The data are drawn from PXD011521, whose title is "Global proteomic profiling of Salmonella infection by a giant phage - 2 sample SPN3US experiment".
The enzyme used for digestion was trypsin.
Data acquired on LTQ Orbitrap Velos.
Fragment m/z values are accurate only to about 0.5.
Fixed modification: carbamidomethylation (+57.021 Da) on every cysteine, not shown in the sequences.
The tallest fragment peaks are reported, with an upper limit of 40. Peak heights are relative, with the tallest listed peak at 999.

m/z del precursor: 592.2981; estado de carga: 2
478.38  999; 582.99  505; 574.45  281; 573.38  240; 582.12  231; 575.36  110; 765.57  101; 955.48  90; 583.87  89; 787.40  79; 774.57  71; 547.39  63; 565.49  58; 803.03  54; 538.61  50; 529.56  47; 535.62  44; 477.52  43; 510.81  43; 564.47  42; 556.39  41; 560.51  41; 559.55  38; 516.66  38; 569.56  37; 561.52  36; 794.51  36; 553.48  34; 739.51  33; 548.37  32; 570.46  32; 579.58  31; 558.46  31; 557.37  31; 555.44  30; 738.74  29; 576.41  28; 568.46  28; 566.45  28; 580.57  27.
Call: DIPAPDVGTNGK
Confidence in the match: 0.90
Molecular formula: C50H82N14O19
Precursor mass error: -5.4 ppm
Intensity explained: 45%
Precursor neutral mass: 1182.582 Da
Matched peaks: y10^2 (478.38), p-18^2 (582.99), b8 (765.57), y8 (787.40), y10 (955.48)